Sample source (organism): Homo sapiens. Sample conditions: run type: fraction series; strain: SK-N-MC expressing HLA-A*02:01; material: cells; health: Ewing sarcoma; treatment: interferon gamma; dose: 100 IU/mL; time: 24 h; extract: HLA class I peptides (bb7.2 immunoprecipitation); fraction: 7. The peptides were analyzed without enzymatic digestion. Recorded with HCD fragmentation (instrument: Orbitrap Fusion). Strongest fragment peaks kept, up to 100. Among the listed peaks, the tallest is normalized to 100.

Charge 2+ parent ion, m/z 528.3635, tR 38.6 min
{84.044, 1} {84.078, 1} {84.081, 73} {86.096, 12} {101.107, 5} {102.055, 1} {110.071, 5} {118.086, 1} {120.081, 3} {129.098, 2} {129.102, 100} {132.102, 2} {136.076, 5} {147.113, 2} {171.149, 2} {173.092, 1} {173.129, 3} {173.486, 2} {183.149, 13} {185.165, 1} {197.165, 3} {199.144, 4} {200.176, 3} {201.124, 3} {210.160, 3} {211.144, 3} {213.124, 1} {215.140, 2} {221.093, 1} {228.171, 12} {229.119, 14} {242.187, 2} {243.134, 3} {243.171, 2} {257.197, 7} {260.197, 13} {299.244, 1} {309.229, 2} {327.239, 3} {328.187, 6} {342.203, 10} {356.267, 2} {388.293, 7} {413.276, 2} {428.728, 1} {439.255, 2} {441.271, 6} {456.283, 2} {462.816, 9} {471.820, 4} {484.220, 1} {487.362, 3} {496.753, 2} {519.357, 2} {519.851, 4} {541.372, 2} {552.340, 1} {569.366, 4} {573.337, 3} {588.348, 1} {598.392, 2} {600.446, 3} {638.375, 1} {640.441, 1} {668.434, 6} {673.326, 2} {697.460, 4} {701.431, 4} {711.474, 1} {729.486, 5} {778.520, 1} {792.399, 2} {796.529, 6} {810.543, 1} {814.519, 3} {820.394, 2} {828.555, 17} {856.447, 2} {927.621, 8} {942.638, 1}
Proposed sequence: KVVEIVKKL (99%)
Chemical formula: C50H94N12O12
Theoretical neutral mass: 1054.7114 Da
Error: +1.0 ppm
Backbone bonds with an ion: 8 of 8
Protein's organism: Homo sapiens
Residues the ladder does not order: none
Peak labels: 84.08 -> immonium K-NH3, 828.56 -> y(7), 260.20 -> y(2), 86.10 -> immonium L/I, 228.17 -> b(2), 342.20 -> int(VEI), 462.82 -> b(8) 2+, 927.62 -> y(8), 388.29 -> y(3), 441.27 -> int(VVEI), 796.53 -> b(7), 668.43 -> b(6), 328.19 -> int(VVE), 729.49 -> y(6), 101.11 -> a(1), 569.37 -> b(5), 519.85 -> precursor-NH3 2+, 600.45 -> y(5), 487.36 -> y(4), 211.14 -> b(2)-NH3, 210.16 -> b(2)-H2O, 327.24 -> b(3), 200.18 -> a(2), 243.17 -> y(2)-NH3, 456.28 -> b(4), 519.36 -> precursor-H2O 2+, 309.23 -> b(3)-H2O, 439.26 -> b(4)-NH3, 356.27 -> int(VKK), 132.10 -> y(1), 541.37 -> a(5), 242.19 -> y(2)-H2O, 810.54 -> y(7)-H2O, 640.44 -> a(6), 84.04 -> immonium E-H2O, 299.24 -> a(3), 778.52 -> b(7)-H2O, 552.34 -> b(5)-NH3, 711.47 -> y(6)-H2O, 102.06 -> immonium E